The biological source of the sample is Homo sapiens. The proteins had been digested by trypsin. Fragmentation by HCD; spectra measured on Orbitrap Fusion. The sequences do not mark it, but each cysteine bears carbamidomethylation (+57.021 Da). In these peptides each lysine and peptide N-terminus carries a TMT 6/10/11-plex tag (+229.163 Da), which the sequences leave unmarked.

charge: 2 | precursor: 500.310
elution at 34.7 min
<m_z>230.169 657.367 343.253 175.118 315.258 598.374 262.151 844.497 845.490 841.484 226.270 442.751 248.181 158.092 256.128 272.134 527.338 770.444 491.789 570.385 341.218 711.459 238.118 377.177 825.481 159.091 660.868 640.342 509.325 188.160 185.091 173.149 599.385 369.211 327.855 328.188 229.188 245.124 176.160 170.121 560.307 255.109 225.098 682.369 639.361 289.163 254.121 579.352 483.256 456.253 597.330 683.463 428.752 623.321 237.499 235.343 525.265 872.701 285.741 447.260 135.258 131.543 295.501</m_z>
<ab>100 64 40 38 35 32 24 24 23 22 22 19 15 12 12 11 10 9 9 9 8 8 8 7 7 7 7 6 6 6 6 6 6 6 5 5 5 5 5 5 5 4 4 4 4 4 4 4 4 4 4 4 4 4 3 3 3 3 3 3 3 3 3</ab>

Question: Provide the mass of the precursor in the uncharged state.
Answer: It comes to 998.605 Da, via (m/z − 1.00728) × 2.

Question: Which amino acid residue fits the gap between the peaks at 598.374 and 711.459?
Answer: The separation is 113.085, consistent with leucine or isoleucine (L/I) at residue mass 113.084.

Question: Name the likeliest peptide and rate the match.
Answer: LPSALNR (high)

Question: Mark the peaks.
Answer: 158.092 -> y1-NH3, 175.118 -> y1, 230.169 -> tag ion, 238.118 -> int. PSA-H2O, 256.128 -> int. PSA, 272.134 -> y2-NH3, 289.163 -> y2, 315.258 -> a1, 343.253 -> b1, 369.211 -> int. PSAL, 456.253 -> y4-NH3, 483.256 -> int. PSALN, 509.325 -> b3-H2O, 527.338 -> b3, 598.374 -> b4, 639.361 -> y6-H2O, 640.342 -> y6-NH3, 657.367 -> y6, 683.463 -> a5, 711.459 -> b5

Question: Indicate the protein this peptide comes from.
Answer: CREB-regulated transcription coactivator 2 (CRTC2, Q53ET0), residues 162 to 168.

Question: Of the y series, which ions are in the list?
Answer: y1, y2 and y6.

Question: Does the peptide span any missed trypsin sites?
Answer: Missed sites: 0.